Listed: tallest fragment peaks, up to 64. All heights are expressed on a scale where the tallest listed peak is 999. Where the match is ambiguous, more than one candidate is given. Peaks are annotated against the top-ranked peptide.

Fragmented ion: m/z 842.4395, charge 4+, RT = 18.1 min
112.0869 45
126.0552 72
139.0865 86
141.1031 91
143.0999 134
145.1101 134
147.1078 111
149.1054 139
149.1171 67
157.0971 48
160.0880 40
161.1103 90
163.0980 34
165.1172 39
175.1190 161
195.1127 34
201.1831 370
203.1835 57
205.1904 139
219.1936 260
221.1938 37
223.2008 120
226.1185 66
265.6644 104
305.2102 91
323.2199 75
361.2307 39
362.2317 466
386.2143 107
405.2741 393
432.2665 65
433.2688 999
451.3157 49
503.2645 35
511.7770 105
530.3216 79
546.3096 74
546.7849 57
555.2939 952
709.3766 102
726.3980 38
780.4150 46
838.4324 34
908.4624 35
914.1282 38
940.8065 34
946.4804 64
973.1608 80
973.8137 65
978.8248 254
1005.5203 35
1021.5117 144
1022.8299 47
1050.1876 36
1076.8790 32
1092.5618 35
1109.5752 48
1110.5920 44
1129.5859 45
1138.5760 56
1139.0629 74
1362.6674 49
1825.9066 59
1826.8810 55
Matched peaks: {"y1 +R": 175.12, "y3 +PN": 386.21, "y6 +PSR": 726.40, "y9^2+ +PQA": 511.78, "y10 +S": 1109.58, "y10^2+": 555.29, "y22^2+": 1138.58, "y26^3+": 914.13, "y27^3+ +P": 946.48, "y28^3+ +P": 978.82, "b1 +(itraq8)-G": 362.23, "b2 +A": 433.27, "b3 +P": 530.32, "b8^2+": 546.31, "b20^2+": 1129.59, "y6-17": 709.38, "y7-17": 780.42, "y8-17": 908.46, "y9-17": 1005.52, "y9-17^2+": 503.26, "y10-17": 1092.56, "y10-17^2+": 546.78, "a2": 405.27, "int. PP": 195.11, "int. PQ": 226.12, "imm(R-17)": 112.09, "tag ion": 305.21}
Rank 1: (itraq8)-GAPPPPNRPGPLGPFNNSADSPQAPSRPNR (prob. 0.90)
PTMs: an iTRAQ 8-plex tag on the N-terminus
Chemical formula: C139[13C]7H228N47[15N]O44
Mass error: +0.1 ppm
Stretches of unproven order: P5-R8, P9-D20, P22-A24, P25-R27, P28-N29

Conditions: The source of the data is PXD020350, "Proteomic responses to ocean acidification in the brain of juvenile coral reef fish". The sample derives from Acanthochromis polyacanthus. The sample: material: whole brain; time: juvenile, 5 weeks old; extract: protein, tryptic peptides, SCX fractionated; mixed channels: control and elevated CO2 (short-term, long-term, inter-generational) for sensitive and tolerant parental phenotypes. Digestion enzyme: trypsin. The instrument in this experiment was Q Exactive HF.